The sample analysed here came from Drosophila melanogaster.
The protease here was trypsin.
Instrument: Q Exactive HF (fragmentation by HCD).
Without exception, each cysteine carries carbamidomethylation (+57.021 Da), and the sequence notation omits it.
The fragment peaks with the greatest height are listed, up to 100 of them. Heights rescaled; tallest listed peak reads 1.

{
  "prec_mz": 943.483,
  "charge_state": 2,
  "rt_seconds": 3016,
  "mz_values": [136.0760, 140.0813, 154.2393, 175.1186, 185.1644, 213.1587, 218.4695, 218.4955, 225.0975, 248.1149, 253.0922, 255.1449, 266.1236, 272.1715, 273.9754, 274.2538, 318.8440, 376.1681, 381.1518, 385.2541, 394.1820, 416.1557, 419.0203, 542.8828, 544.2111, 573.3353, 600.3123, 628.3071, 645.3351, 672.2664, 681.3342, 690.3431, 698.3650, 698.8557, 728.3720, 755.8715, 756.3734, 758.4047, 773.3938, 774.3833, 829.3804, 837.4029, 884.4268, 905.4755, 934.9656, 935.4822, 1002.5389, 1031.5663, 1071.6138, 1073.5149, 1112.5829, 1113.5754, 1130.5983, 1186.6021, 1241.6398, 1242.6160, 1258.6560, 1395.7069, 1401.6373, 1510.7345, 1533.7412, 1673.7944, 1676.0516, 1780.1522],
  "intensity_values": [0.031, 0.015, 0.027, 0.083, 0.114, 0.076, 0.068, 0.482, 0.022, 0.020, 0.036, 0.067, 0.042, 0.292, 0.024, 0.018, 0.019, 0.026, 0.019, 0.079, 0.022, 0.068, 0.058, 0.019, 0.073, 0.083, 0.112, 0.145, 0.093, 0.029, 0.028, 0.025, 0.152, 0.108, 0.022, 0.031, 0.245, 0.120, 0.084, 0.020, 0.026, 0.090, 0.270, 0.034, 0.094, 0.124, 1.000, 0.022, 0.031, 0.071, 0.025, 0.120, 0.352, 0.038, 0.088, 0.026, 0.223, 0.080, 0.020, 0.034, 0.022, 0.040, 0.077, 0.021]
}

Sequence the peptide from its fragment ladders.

Precursor record: m/z 943.483 | charge 2+ | neutral mass 1884.951 Da.

y series, read from the C-terminus, beginning at water plus a proton (19.018):
y1 175.1186: +156.1008 = R
y2 272.1715: +97.0529 = P
y3 385.2541: +113.0826 = L/I
y5 573.3353: +188.0812 = a gap consistent with G + M, or S + T
y7 758.4047: +185.0694 = a gap consistent with A + N, or G + Q
y8 905.4755: +147.0708 = F
y9 1002.5389: +97.0634 = P
y10 1130.5983: +128.0594 = Q
y11 1258.6560: +128.0577 = Q
y12 1395.7069: +137.0509 = H
y13 1510.7345: +115.0276 = D
y14 1673.7944: +163.0599 = Y
Delta mass, final y ion to intact peptide (MH+): 212.16 = a gap consistent with L/I + V

b series | from N-terminus | start H+ (1.007):
b2 213.1587: +212.1514 = a gap consistent with L/I + V
b? 628.3071: +415.1484 = residues not identified by this step
b? 756.3734: +128.0663 = Q
b? 884.4268: +128.0534 = Q

Together the steps give (212.1514 Da)YDHQQPF(185.0694 Da)(188.0812 Da)LPR, with each open stretch written as its mass. L is written for L/I.

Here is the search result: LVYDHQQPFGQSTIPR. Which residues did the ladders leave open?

LV weighs 212.152, for the gap of 212.1514.
GQ weighs 185.080, for the gap of 185.0694.
ST weighs 188.080, for the gap of 188.0812.
Total: 1884.948 Da calculated, 1884.951 Da from the precursor.

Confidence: near certain
Fragment annotation: 136.0760 = Y immonium, 175.1186 = y1, 185.1644 = a2, 213.1587 = b2, 225.0975 = int(DH-CO), 253.0922 = int(DH), 255.1449 = y2-NH3, 266.1236 = int(HQ), 272.1715 = y2, 381.1518 = int(DHQ), 385.2541 = y3, 394.1820 = int(HQQ), 416.1557 = int(YDH), 544.2111 = int(YDHQ), 573.3353 = y5, 600.3123 = a5, 628.3071 = b5, 698.3650 = y12^2+, 728.3720 = a6, 755.8715 = y13^2+, 756.3734 = b6, 758.4047 = y7, 837.4029 = y14^2+, 884.4268 = b7, 905.4755 = y8, 934.9656 = parent-NH3^2+, 1002.5389 = y9, 1112.5829 = y10-H2O, 1113.5754 = y10-NH3, 1130.5983 = y10, 1241.6398 = y11-NH3, 1258.6560 = y11, 1395.7069 = y12, 1510.7345 = y13, 1673.7944 = y14